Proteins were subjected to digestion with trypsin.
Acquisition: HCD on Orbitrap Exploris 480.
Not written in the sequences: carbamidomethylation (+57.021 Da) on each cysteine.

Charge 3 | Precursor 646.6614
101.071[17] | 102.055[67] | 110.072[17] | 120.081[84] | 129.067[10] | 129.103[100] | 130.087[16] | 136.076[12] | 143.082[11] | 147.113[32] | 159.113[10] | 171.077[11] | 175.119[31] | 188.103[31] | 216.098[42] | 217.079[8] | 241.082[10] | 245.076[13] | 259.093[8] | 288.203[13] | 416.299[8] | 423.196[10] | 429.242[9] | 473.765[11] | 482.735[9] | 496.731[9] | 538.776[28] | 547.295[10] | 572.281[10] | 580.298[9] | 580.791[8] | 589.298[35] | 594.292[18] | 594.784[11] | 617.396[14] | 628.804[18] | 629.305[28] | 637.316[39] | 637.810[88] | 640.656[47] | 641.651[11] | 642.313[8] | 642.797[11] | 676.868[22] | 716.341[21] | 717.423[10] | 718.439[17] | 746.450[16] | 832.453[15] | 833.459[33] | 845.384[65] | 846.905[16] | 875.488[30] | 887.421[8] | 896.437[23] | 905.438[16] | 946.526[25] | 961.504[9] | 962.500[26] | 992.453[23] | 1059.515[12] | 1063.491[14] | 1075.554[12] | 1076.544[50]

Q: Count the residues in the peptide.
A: A total of 16 residues.

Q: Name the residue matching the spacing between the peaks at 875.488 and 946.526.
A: That is a gap of 71.038, so it matches alanine (A) (residue mass 71.037).

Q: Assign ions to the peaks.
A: 147.113 y1, 617.396 y5, 875.488 y7, 946.526 y8, 473.765 y8^2+, 547.295 y9^2+, 716.341 b6, 845.384 b7, 423.196 b7^2+, 992.453 b8, 496.731 b8^2+, 1063.491 b9, 846.905 b14^2+, 896.437 b15^2+, 129.103 y1-H2O, 130.087 y1-NH3, 429.242 y7-H2O^2+, 640.656 p-H2O^3+, 102.055 imm(E), 120.081 imm(F)

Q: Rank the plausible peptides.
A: MVREAEEFAEEDKKVK
Match confidence: 0.99